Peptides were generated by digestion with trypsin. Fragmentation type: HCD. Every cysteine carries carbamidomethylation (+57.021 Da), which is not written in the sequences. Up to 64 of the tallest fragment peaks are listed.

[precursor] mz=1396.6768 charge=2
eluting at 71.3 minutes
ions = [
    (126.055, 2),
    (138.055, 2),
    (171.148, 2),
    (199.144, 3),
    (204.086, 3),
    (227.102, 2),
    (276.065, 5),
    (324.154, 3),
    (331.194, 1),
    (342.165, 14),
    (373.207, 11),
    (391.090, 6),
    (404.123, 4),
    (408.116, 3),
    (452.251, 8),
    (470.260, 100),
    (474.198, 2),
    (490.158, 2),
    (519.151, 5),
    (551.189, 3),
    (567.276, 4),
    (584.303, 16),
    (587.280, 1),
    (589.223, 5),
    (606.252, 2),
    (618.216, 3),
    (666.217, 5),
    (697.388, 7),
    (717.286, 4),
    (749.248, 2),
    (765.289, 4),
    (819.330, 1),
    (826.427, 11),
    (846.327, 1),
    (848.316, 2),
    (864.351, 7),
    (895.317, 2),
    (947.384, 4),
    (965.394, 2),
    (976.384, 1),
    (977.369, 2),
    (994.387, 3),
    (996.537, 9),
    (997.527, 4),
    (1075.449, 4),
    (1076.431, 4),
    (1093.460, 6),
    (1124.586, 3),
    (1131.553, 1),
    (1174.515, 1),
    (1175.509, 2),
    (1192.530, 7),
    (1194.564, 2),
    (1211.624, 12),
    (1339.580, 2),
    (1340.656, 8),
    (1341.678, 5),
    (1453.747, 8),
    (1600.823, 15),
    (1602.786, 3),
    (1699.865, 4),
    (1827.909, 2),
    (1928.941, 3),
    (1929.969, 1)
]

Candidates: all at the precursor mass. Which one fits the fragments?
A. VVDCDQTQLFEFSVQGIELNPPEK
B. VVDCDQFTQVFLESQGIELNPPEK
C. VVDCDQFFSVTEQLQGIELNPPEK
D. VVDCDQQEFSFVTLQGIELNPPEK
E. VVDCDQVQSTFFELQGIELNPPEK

It's B: VVDCDQFTQVFLESQGIELNPPEK. Matched b and y ion counts: 11 for A, 21 for B, 12 for C, 11 for D and 11 for E.

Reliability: 0.99
Annotated peaks: {"373.207": "y3", "470.260": "y4", "584.303": "y5", "697.388": "y6", "826.427": "y7", "996.537": "y9", "1124.586": "y10", "1211.624": "y11", "1340.656": "y12", "1453.747": "y13", "1600.823": "y14", "1699.865": "y15", "199.144": "b2", "474.198": "b4", "589.223": "b5", "717.286": "b6", "864.351": "b7", "965.394": "b8", "1093.460": "b9", "1192.530": "b10", "1339.580": "b11", "452.251": "y4-H2O", "567.276": "y5-NH3", "947.384": "b8-H2O", "1075.449": "b9-H2O", "1076.431": "b9-NH3", "1174.515": "b10-H2O", "1175.509": "b10-NH3", "171.148": "a2", "227.102": "int PE", "276.065": "int DC", "324.154": "int PPE", "391.090": "int DCD", "404.123": "int CDQ", "490.158": "int VDCD", "519.151": "int DCDQ", "551.189": "int CDQF"}